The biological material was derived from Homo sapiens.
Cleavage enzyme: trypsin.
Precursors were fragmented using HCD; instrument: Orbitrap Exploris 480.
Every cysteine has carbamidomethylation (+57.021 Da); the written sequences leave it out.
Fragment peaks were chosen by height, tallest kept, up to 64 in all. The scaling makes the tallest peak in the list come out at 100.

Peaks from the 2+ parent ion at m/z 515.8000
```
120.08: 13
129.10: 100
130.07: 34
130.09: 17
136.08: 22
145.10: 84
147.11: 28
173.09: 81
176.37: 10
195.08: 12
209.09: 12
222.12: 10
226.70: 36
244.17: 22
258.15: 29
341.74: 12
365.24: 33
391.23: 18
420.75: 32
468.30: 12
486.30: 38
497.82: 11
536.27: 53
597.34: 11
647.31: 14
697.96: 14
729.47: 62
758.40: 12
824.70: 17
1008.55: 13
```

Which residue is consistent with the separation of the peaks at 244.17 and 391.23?
Between the peaks lies a gap of 147.06, matching phenylalanine (F), for which the residue mass is 147.07.

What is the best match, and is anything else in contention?
TAEPLKFPK
Posterior probability: 99%

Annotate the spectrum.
{"147.11": "y1", "244.17": "y2", "391.23": "y3", "729.47": "y6", "365.24": "y6^2", "173.09": "b2", "129.10": "y1-H2O", "130.09": "y1-NH3", "420.75": "y7-H2O^2", "145.10": "a2", "120.08": "immonium F"}

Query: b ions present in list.
b2.

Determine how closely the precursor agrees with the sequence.
The theoretical m/z is 515.8002, which gives an error of -0.4 ppm.

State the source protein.
Polycomb protein SCMH1 (SCMH1, Q96GD3), residues 299 to 307.

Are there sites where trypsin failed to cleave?
Yes: after K6 (1 in all).